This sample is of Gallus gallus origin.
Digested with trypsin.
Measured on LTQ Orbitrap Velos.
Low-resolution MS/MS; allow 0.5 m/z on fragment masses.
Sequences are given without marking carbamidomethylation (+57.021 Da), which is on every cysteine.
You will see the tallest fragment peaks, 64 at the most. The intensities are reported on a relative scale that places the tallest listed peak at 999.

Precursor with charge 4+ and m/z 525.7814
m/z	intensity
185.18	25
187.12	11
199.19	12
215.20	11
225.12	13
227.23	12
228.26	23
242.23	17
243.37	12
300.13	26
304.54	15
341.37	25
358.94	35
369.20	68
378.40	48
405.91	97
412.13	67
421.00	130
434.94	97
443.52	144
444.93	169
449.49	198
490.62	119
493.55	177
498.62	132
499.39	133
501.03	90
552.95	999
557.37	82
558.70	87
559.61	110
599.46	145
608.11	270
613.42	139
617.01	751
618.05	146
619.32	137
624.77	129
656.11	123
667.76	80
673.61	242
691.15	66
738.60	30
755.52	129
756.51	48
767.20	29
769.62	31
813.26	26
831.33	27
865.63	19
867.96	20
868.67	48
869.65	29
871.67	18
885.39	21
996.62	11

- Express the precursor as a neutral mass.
  The value is 2099.096 Da, the product of (m/z − 1.00728) and 4.

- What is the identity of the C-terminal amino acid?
  Arginine, i.e. R.

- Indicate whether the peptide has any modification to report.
  Nope.

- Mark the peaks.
  552.95 y9^2
617.01 y10^2
673.61 y11^2
449.49 y11^3
444.93 y7^2
498.62 b9^2
755.52 b7
434.94 b8^2
557.37 b15^3
667.76 y17^3
378.40 b7^2
756.51 b7 iso1
868.67 b8
358.94 y5^2
869.65 b8 iso1
228.26 b2
996.62 b9

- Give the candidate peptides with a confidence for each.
  VKVLEGELQSEATRQQER (confidence 0.99)

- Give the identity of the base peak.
  What appears at m/z 552.95 is y9^2, namely the last 9 residues (SEATRQQER), charge 2+.

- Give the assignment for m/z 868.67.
  m/z 868.67 is b8: the first 8 residues (VKVLEGEL), charge 1+.